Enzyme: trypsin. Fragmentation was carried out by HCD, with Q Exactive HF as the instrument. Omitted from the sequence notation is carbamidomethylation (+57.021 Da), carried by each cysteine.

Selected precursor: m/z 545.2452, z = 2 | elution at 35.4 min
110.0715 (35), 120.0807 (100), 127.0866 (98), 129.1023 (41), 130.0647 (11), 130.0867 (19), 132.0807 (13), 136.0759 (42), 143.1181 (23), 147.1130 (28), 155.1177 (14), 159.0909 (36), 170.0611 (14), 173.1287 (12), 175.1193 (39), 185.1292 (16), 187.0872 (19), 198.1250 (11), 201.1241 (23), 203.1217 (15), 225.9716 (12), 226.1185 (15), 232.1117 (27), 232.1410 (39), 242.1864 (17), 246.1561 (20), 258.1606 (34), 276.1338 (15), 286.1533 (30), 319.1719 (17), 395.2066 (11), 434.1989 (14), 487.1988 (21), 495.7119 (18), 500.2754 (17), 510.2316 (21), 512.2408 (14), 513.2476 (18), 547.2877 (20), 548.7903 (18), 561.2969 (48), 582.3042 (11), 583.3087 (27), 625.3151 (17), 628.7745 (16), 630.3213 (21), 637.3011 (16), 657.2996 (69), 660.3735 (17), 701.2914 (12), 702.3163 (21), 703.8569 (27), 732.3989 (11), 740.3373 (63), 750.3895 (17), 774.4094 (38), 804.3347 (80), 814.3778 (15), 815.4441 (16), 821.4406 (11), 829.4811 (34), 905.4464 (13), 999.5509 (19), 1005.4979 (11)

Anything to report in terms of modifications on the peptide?
Yes. Reportable: oxidation on M3.

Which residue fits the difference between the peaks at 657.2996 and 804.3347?
The difference is 147.0351, which corresponds to methionine (M) with oxidation, residue mass 147.0354.

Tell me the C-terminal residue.
That is arginine (R).

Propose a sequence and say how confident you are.
* VWM(+15.99)FYDGR	confident

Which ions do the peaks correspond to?
y1 (175.1193) | y2 (232.1410) | y4 (510.2316) | y5 (657.2996) | y6 (804.3347) | y7²⁺ (495.7119) | b2 (286.1533) | y6-CH4SO (740.3373) | y7-NH3²⁺ (487.1988) | a2 (258.1606) | precursor-CH4SO²⁺ (513.2476) | F immonium (120.0807) | Y immonium (136.0759) | W immonium (159.0909)
Looks chimeric with: KDPELFQNVSEGLR/3 at m/z 544.62, with y5 (561.2969) | b5 (583.3087) | y6 (660.3735) | y7 (774.4094)